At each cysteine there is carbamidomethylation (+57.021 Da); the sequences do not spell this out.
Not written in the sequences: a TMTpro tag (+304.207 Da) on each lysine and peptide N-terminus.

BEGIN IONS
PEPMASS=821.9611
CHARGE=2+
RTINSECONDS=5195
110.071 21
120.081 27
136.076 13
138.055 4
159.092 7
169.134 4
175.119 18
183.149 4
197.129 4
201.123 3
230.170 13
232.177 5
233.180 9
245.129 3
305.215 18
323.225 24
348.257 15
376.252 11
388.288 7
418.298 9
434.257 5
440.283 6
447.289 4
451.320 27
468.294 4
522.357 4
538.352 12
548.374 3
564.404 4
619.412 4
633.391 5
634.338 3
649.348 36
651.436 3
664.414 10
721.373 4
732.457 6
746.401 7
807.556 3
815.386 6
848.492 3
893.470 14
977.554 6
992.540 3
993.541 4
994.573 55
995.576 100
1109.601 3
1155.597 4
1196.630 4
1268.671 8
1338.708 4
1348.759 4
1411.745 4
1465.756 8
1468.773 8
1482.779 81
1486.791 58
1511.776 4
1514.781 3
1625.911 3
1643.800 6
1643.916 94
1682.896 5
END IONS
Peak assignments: 120.081 = immonium F, 136.076 = immonium Y, 175.119 = y1, 305.215 = intact tag, 348.257 = a1, 376.252 = b1, 447.289 = b2, 634.338 = y11++, 649.348 = b4, 746.401 = b5, 893.470 = b6, 977.554 = y8-NH3, 992.540 = b7, 994.573 = y8, 1109.601 = y9, 1155.597 = b8, 1196.630 = y10
Proposed peptide: AASDPFVYSLLR (99%)
Modified residues: only the fixed ones
Theoretical neutral mass: 1641.9051 Da
Precursor mass error: +1.6 ppm
Share of listed intensity explained: 28%
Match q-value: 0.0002
Source protein: G-protein coupled receptor 26 (Gpr26, Q9QXI3)
Position in protein: 287-298

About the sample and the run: Material from Rattus norvegicus was analysed. Sample conditions: material: hippocampus; time: aged (70 weeks old at start); tmt mix: ethanol gavage and water gavage rats; fraction: 9. Digestion enzyme: trypsin. Run on Q Exactive HF.